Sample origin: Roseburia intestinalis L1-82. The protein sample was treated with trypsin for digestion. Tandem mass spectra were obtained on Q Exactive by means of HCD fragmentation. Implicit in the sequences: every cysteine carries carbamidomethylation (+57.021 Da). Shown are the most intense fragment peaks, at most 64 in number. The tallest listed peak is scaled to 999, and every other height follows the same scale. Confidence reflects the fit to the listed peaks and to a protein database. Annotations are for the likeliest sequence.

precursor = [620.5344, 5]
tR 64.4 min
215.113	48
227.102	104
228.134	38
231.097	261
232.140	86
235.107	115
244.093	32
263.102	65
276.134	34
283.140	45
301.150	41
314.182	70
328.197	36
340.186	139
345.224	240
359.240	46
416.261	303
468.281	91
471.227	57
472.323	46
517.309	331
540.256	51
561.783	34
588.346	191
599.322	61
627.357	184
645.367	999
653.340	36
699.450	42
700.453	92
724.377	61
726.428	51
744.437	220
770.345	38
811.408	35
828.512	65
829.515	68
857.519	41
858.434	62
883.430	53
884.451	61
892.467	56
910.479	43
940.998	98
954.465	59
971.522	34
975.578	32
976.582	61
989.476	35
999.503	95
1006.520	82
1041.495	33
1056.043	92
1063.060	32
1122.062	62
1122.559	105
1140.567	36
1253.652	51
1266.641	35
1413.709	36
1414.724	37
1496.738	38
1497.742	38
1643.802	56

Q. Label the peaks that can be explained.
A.
232.140: y2 +GR
345.224: y3 +I
416.261: y4 +A
517.309: y5 +T
588.346: y6 +A
645.367: y7 +G
744.437: y8 +V
857.519: y9 +L
231.097: b2 +TE
770.345: b7
883.430: b8 +L
954.465: b9 +A
1041.495: b10 +S
1140.567: b11 +V
1253.652: b12 +I
1496.738: b14 +NE
1643.802: b15 +F
999.503: b18^2+ +KPE
1056.043: b19^2+ +I
215.113: y2-17
328.197: y3-17
627.357: y7-18
314.182: y7-18^2+
726.428: y8-18
1122.559: b11-18
561.783: b11-18^2+
227.102: internal EP
228.134: internal IN
235.107: internal YA
244.093: internal NE
301.150: internal GATA
340.186: internal PEI
468.281: internal KPEI
471.227: internal PEIM
540.256: internal PYAHA
653.340: internal PYAHAL
1497.742: b14 isotope

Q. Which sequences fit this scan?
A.
#1 TEPYAHALASVINEFKPEIMLVGATAIGR [99%]

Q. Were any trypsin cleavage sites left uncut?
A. No missed cleavages.

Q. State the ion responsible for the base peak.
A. The annotation at m/z 645.367 is y7, which stands for the last 7 residues (GATAIGR), charge 1+.

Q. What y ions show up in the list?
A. y2, y3, y4, y5, y6, y7, y8 and y9.